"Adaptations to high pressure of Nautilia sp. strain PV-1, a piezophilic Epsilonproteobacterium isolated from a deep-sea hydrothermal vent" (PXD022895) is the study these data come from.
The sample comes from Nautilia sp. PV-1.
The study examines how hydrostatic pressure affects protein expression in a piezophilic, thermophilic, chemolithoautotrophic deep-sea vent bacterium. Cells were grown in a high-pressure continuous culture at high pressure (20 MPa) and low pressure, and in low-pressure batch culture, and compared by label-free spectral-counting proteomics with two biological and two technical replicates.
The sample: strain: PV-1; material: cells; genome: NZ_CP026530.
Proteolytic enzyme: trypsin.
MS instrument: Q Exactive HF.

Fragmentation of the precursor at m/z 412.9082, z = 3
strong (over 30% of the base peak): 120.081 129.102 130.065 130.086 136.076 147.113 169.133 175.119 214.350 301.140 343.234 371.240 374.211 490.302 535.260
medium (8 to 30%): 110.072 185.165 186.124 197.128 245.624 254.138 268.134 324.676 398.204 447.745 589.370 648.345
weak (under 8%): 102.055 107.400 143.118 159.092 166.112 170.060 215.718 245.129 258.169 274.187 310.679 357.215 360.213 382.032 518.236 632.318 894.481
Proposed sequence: [+26.0157]-NKEHLVFPVK
Match confidence: likely, 65%
Interpreted peaks: 147.113 y1 +K, 343.234 y3 +PV, 490.302 y4 +F, 589.370 y5 +V, 398.204 b3 +[+26.0157]-NKE, 535.260 b4 +H, 268.134 b4++, 648.345 b5 +L, 324.676 b5++, 374.211 b6++ +V, 894.481 b7 +F, 447.745 b7++, 129.102 y1-H2O, 130.086 y1-NH3, 518.236 b4-NH3, 169.133 int. PV-CO, 197.128 int. PV, 245.129 int. FP, 102.055 imm E, 110.072 imm H, 120.081 imm F